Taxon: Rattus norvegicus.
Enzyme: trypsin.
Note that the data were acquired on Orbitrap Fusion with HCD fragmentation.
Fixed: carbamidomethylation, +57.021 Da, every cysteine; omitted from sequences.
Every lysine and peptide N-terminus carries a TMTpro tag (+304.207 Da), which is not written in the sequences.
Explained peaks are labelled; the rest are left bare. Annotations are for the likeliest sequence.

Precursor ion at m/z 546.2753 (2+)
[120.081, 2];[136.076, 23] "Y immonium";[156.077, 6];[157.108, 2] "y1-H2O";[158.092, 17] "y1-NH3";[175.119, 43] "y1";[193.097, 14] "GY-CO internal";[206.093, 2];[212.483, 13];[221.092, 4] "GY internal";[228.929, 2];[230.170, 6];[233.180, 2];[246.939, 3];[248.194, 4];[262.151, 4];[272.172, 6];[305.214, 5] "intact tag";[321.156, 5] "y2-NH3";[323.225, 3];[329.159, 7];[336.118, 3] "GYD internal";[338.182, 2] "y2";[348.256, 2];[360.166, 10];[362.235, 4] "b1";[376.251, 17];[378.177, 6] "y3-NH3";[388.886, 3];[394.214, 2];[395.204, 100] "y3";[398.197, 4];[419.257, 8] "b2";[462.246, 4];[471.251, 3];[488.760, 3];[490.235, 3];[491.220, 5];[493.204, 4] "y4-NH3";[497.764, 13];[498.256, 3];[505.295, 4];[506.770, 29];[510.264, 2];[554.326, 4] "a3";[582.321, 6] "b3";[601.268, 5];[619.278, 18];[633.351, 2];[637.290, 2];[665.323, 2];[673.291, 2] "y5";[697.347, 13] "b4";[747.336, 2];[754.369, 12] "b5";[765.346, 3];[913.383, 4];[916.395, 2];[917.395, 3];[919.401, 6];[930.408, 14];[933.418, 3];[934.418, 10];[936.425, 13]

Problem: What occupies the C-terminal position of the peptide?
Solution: R (arginine).

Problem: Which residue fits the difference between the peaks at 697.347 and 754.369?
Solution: The gap is 57.022, which matches glycine (G), residue mass 57.021.

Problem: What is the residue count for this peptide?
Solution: The peptide is 7 residues long.

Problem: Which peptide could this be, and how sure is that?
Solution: GGYDGYR
Est. probability: 0.99
Other possibilities: nothing close

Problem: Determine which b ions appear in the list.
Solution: b1, b2, b3, b4 and b5.

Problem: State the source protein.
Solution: Caprin-1 (Caprin1, Q5M9G3), residues 632 to 638.

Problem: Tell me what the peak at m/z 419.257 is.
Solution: Assignment for m/z 419.257: b2, i.e. the first 2 residues (GG), charge 1+.